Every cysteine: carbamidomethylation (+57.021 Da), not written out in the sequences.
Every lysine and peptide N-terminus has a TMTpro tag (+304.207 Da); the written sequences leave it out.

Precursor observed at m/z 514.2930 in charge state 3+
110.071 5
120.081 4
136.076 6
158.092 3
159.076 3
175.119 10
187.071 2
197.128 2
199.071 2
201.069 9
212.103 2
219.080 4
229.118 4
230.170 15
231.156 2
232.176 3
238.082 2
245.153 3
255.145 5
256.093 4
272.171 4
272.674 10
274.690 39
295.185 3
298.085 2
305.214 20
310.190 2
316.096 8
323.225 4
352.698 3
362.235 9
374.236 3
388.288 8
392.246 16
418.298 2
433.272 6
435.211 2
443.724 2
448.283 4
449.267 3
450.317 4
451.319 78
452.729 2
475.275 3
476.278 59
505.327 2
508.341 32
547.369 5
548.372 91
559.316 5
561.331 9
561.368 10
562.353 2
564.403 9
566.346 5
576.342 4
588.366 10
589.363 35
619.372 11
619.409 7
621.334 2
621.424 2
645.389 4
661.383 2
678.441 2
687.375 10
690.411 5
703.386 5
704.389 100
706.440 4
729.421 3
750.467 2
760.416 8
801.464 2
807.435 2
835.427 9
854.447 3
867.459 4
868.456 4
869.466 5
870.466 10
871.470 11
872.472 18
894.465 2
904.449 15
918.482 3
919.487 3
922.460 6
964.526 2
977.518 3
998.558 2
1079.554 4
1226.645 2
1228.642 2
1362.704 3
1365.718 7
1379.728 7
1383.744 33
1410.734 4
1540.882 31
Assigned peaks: y1 +K = 451.319 | y2 +P = 548.372 | y2 2+ = 274.690 | y3 +A = 619.409 | y4 +S = 706.440 | b1 +G = 362.235 | b2 +N = 476.278 | b3 +L = 589.363 | b4 +D = 704.389 | b5 +M = 835.427 | b6 +S = 922.460 | b6-H2O = 904.449 | a2 = 448.283 | a3 = 561.368 | a5 = 807.435 | a6 = 894.465 | int. SA = 159.076 | int. MS-H2O = 201.069 | int. MS = 219.080 | int. LD = 229.118 | intact tag = 305.214
Call: GNLDMSAPK
Posterior probability: 0.99
Mods: only the fixed ones | Chemical formula: C54[13C]14H115N13[15N]4O20S | Precursor mass error: -0.3 ppm | Explained intensity: 52% | Bond coverage: 8 of 8 | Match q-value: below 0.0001 | From protein: AHNAK nucleoprotein (Ahnak, E9Q616) | Location: 1082-1090 | Stretches of unproven order: none

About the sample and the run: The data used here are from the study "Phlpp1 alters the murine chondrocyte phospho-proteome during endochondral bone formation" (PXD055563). Sample species: Mus musculus. Sample details: material: chondrocytes; extract: total protein (unenriched); fraction: 06. enzyme=trypsin. The experiment used Orbitrap Fusion Lumos as its mass spectrometer.